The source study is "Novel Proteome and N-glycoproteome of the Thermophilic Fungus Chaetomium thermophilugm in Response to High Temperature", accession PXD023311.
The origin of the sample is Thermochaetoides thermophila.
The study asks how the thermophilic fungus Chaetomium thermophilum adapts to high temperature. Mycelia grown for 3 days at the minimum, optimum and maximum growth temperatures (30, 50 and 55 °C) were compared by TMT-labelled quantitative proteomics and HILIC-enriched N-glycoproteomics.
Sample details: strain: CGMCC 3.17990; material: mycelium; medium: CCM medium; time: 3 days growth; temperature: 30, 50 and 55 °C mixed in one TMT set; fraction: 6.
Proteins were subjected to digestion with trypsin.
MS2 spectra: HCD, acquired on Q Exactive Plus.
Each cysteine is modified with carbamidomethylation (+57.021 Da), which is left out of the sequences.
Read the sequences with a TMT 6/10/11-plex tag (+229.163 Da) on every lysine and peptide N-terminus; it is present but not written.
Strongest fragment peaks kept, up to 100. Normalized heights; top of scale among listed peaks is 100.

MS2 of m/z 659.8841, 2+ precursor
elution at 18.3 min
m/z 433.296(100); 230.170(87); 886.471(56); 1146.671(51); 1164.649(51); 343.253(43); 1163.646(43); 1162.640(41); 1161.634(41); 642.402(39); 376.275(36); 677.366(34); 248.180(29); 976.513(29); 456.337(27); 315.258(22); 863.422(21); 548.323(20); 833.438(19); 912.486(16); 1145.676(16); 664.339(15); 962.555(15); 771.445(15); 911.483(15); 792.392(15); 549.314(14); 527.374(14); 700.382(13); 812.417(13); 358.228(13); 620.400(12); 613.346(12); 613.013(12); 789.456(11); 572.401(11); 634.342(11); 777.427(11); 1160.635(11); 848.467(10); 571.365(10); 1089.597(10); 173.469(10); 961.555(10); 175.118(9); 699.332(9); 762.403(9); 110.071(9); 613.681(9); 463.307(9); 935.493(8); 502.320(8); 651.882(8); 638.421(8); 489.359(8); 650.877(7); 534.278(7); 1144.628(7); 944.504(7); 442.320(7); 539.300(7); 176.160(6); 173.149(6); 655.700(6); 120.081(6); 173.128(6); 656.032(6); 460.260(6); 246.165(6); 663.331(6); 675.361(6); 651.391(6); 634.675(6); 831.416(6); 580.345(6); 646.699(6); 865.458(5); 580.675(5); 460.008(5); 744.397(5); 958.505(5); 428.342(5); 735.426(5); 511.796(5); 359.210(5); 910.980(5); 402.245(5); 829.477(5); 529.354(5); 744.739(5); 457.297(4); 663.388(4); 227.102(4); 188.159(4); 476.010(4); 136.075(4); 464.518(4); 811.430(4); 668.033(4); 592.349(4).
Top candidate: LLADEN[Deamidated]GK
Confidence: near certain, 99%
Mods: deamidation on N6 | Formula: C52[13C]8H101N11[15N]2O19 | Monoisotopic mass: 1317.7546 Da | Precursor mass error: -0.7 ppm | Intensity explained: 40% | Cleavages seen: 7 of 7 | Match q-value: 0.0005 | Taxon: Chaetomium thermophilum
Explained peaks:
- 230.17: tag ion
- 315.26: a1+
- 343.25: b1+
- 376.28: y1+
- 428.34: a2+
- 433.30: y2+
- 456.34: b2+
- 527.37: b3+
- 548.32: y3+
- 642.40: b4+
- 650.88: p-H2O++
- 677.37: y4+
- 771.45: b5+
- 792.39: y5+
- 863.42: y6+
- 886.47: b6+
- 958.51: y7-H2O+
- 976.51: y7+